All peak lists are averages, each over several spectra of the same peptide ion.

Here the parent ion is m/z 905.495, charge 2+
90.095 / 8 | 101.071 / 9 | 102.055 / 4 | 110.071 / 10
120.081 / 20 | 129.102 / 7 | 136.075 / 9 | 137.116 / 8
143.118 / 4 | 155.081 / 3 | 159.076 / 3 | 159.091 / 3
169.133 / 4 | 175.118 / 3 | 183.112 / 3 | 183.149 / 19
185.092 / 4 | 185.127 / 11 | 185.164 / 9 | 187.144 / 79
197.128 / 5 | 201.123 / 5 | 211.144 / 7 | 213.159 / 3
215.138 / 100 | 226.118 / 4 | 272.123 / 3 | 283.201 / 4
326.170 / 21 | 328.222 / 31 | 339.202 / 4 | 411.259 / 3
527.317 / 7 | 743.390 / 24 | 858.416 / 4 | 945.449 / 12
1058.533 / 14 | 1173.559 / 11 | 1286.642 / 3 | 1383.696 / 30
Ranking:
#1 TILVPIDISDSELTQR(+10), probability 0.99
Mods: a heavy SILAC label on R16
Chemical formula: C72[13C]6H134N16[15N]4O28
Calculated mass: 1808.9759 Da
Cleavages seen: 11 of 15
Residues the ladder does not order: T1-I2, S11-E12, L13-Q15
Explained peaks: 185.13 y1, 527.32 y4, 743.39 y6, 858.42 y7, 945.45 y8, 1058.53 y9, 1173.56 y10, 1286.64 y11, 1383.70 y12, 215.14 b2, 328.22 b3, 197.13 b2-H2O, 187.14 a2, 183.11 internal IS-H2O, 183.15 internal PI-CO, 185.16 internal LV-CO, 201.12 internal IS, 211.14 internal PI, 213.16 internal LV, 326.17 internal PID, 101.07 immonium Q, 102.06 immonium E

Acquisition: The sample under study is from Escherichia coli. The fragments were produced by HCD.